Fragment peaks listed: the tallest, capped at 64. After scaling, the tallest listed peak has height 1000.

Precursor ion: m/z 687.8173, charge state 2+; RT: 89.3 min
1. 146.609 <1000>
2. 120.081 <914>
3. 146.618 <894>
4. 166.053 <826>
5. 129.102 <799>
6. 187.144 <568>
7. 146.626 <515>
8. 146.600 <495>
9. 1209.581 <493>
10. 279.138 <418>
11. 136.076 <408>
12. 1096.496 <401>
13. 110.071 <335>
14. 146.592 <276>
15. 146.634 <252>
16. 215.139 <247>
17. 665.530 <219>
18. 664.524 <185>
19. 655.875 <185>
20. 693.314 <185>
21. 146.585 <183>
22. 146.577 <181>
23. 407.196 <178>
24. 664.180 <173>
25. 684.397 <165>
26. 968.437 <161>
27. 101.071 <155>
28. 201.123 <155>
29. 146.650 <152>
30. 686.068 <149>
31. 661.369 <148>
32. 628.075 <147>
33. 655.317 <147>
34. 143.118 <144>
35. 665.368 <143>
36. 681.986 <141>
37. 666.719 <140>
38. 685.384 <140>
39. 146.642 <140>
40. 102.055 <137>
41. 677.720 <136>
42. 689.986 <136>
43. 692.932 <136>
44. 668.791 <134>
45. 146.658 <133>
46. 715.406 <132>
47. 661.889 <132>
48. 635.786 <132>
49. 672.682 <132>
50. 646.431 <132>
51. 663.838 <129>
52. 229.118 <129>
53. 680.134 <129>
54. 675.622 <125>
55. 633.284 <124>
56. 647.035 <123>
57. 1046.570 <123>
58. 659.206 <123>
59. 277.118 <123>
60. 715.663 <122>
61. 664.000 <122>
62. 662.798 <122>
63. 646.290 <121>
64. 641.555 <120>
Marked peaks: y1 +M[+15.9949] = 166.053 | y2 +I = 279.138 | y3 +Q = 407.196 | b2 +TL = 215.139 | b6 = 693.314 | b8 +FQ = 968.437 | b9 +Q = 1096.496 | b10 +I = 1209.581 | a2 = 187.144 | imm(Q) = 101.071 | imm(E) = 102.055 | imm(F) = 120.081
Rank 1: TLFEDSFQQIM[+15.9949]
Probability correct: 0.99
Other candidates: n/a
Elemental formula: C61H91N13O21S; Precursor error: +2.0 ppm; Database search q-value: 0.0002; Observed mass: 1373.620 Da; Order taken from the database: T1-L2, F3-S6, F7-Q8

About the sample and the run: organism=Homo sapiens. The sample: run type: fraction series; strain: SK-N-MC expressing HLA-A*02:01; material: cells; health: Ewing sarcoma; treatment: interferon gamma; dose: 100 IU/mL; time: 24 h; extract: HLA class I peptides (bb7.2 immunoprecipitation); fraction: 4. No digest: the peptides were measured without adding a protease. Precursors were fragmented using HCD; instrument: Orbitrap Fusion.